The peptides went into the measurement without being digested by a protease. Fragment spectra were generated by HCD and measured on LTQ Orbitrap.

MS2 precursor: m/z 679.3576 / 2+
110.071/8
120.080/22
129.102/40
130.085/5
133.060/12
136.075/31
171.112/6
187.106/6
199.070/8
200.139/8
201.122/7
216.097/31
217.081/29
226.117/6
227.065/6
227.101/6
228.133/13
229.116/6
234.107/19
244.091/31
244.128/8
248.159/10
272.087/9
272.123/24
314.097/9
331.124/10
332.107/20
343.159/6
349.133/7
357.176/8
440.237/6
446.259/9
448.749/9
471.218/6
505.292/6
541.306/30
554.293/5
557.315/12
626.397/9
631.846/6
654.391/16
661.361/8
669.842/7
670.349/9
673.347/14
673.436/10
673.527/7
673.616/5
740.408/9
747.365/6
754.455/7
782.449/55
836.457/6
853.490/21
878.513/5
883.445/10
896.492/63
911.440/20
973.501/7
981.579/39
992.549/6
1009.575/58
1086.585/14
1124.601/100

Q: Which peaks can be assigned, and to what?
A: 200.139 is internal-NL-CO, 201.122 is internal-LD-CO, 216.097 is y2-H2O, 217.081 is y2-NH3, 228.133 is internal-NL, 229.116 is internal-LD, 234.107 is y2, 244.091 is internal-DQ, 244.128 is a3, 272.123 is b3, 331.124 is y3-H2O, 332.107 is y3-NH3, 343.159 is internal-NLD, 349.133 is y3, 357.176 is internal-LDQ, 440.237 is b8-NH3(2+), 448.749 is b8(2+), 471.218 is internal-QNLD, 505.292 is b9(2+), 541.306 is b5, 554.293 is b10-NH3(2+), 626.397 is a6, 654.391 is b6, 670.349 is precursor-H2O(2+), 754.455 is a7, 782.449 is b7, 896.492 is b8, 973.501 is y8, 981.579 is a9, 992.549 is b9-NH3, 1009.575 is b9, 1086.585 is y9, 1124.601 is b10

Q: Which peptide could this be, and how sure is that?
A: DGVLRIQNLDQS
P(correct): 99%